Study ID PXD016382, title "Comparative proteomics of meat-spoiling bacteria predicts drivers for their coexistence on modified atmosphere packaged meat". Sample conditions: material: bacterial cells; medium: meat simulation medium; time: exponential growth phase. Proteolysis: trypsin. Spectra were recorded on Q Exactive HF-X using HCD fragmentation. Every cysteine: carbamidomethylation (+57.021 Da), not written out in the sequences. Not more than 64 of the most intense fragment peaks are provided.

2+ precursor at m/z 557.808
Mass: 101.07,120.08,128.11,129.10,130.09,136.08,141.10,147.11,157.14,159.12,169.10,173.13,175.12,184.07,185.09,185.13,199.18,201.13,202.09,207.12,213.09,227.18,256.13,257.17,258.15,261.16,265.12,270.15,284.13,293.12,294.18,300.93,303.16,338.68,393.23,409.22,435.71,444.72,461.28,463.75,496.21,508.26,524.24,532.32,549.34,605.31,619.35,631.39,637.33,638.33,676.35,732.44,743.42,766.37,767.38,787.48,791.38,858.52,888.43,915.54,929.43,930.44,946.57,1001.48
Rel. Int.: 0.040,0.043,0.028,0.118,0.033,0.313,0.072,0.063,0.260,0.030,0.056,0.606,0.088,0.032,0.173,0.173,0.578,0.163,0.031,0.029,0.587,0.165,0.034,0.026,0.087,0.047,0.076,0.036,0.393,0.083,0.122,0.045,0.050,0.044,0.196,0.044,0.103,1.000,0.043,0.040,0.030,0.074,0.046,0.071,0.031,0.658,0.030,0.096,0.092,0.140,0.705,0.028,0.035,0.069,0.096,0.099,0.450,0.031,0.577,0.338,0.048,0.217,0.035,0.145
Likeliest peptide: LLPDAPDFAR [99%]
Chemical formula: C51H79N13O15 | Explained intensity: 59% | Backbone bonds with an ion: 7 of 9 | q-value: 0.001 | Order taken from the database: F8-A9
Ions assigned: [(175.12, "y1"), (393.23, "y3"), (508.26, "y4"), (605.31, "y5"), (303.16, "y5²⁺"), (676.35, "y6"), (338.68, "y6²⁺"), (791.38, "y7"), (888.43, "y8"), (444.72, "y8²⁺"), (227.18, "b2"), (435.71, "y8-H2O²⁺"), (199.18, "a2"), (141.10, "internal-AP-CO"), (169.10, "internal-AP"), (185.09, "internal-PD-CO"), (213.09, "internal-PD"), (284.13, "internal-PDA"), (496.21, "internal-PDAPD"), (120.08, "imm. F")]